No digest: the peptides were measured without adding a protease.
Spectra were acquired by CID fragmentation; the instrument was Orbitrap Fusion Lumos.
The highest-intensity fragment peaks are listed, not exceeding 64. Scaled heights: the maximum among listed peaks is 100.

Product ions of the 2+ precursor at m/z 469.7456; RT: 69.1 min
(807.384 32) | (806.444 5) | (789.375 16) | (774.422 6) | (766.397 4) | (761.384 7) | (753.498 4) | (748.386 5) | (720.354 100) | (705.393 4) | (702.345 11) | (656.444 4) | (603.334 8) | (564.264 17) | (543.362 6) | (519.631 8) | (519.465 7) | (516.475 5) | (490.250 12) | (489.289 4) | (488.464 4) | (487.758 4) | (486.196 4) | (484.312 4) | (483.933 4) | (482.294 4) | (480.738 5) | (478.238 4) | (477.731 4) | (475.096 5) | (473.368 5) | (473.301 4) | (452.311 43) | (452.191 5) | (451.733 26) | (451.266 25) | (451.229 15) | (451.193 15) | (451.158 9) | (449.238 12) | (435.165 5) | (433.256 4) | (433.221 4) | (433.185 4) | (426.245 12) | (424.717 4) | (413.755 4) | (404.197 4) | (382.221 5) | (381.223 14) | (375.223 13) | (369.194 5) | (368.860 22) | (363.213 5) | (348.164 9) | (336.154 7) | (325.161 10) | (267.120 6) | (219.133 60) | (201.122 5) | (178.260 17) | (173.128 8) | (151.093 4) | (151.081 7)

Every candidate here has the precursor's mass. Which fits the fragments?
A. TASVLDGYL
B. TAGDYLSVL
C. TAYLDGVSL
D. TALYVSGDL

Selected: C, TAYLDGVSL.

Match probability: 0.99
Annotation: 219.13: y2, 375.22: y4, 490.25: y5, 603.33: y6, 766.40: y7, 336.15: b3, 449.24: b4, 564.26: b5, 720.35: b7, 807.38: b8, 201.12: y2-H2O, 748.39: y7-H2O, 702.35: b7-H2O, 789.38: b8-H2O